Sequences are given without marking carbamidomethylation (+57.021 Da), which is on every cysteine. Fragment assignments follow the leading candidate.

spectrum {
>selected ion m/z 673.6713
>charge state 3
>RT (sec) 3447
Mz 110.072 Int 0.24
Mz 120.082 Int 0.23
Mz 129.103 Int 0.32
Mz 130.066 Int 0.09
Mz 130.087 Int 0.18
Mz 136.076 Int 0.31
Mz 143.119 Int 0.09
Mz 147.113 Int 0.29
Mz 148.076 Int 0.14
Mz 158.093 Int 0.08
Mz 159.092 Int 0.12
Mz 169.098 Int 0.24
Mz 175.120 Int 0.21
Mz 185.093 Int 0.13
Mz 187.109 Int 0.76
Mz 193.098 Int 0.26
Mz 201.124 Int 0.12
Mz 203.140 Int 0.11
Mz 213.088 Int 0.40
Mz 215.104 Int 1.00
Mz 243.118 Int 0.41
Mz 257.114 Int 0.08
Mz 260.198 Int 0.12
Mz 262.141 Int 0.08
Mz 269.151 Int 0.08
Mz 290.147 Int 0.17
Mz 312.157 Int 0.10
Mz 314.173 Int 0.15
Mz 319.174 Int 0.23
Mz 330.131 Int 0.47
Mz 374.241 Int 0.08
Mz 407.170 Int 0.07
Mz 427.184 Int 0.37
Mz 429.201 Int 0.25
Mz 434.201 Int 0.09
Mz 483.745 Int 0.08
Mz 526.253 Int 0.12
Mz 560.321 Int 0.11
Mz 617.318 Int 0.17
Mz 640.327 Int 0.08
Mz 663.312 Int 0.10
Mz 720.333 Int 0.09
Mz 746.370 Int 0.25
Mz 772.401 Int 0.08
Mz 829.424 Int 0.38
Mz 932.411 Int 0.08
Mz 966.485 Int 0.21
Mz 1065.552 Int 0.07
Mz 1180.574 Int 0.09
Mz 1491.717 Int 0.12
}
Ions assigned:
m/z 147.113: y(1)
m/z 260.198: y(2)
m/z 374.241: y(3)
m/z 560.321: y(4)
m/z 772.401: y(6)
m/z 829.424: y(7)
m/z 966.485: y(8)
m/z 483.745: y(8)^2
m/z 1065.552: y(9)
m/z 1180.574: y(10)
m/z 640.327: y(11)^2
m/z 1491.717: y(13)
m/z 746.370: y(13)^2
m/z 215.104: b(2)
m/z 314.173: b(3)
m/z 429.201: b(4)
m/z 129.103: y(1)-18
m/z 130.087: y(1)-17
m/z 187.109: a(2)
m/z 185.093: PD-28 internal
m/z 213.088: PD internal
m/z 312.157: DVP internal
m/z 330.131: DVD internal
m/z 407.170: HGPD internal
m/z 427.184: DVPD internal
m/z 526.253: PDVDV internal
m/z 663.312: PDVDVH internal
m/z 110.072: H immonium
m/z 159.092: W immonium
Proposed peptide: VDVDVPDVDVHGPDWNLK
Confidence in the match: 99%
Not ruled out: nothing close
Modified residues: none | Chemical formula: C90H135N23O30 | Calculated monoisotopic mass: 2017.9745 Da | Error: +8.7 ppm | Backbone bonds with an ion: 14 of 17 | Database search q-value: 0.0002 | From protein: AHNAK nucleoprotein (AHNAK, A0A3Q2HJF2)

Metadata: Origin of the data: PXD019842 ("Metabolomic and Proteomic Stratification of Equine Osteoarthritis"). The sample comes from Equus caballus. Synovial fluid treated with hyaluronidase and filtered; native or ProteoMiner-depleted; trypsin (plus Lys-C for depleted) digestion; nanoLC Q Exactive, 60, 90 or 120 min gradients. Proteins were digested with trypsin. Data acquired on Q Exactive.